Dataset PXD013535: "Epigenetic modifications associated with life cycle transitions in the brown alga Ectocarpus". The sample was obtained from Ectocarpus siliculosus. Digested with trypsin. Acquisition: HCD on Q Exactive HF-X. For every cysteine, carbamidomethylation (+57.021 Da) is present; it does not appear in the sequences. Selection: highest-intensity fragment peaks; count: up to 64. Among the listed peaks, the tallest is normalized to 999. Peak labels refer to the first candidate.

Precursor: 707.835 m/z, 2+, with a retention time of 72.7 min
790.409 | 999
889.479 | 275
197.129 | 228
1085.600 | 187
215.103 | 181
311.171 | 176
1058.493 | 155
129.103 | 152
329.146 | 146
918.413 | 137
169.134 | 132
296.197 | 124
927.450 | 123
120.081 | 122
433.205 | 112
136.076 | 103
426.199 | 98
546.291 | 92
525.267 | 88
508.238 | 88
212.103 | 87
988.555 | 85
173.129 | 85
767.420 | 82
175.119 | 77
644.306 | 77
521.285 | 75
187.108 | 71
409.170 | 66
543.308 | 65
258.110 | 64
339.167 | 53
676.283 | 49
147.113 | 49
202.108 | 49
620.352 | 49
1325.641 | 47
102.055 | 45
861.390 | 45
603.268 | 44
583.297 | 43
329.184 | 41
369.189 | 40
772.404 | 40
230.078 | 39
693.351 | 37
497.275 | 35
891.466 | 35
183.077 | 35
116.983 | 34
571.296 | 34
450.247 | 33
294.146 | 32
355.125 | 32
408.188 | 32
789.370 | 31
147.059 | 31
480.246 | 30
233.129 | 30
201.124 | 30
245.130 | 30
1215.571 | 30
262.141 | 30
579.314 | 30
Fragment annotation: 102.06: a_1; 120.08: Imm-F; 175.12: y_1; 183.08: b_2-H2O; 258.11: b_3; 339.17: b_4-H2O; 450.25: y_3; 521.29: y_4; 620.35: y_5; 767.42: y_6; 927.45: y_7; 1058.49: y_8
Hits:
* EAGVMCFVAFQR - 0.99
PTMs: only the fixed ones | Elemental formula: C62H95N17O17S2 | Theoretical neutral mass: 1413.6533 Da | Bond coverage: 8 of 11 | Source protein: Inositol 2-dehydrogenase (Esi_0022_0162, D8LIK6) | Position in protein: 115-126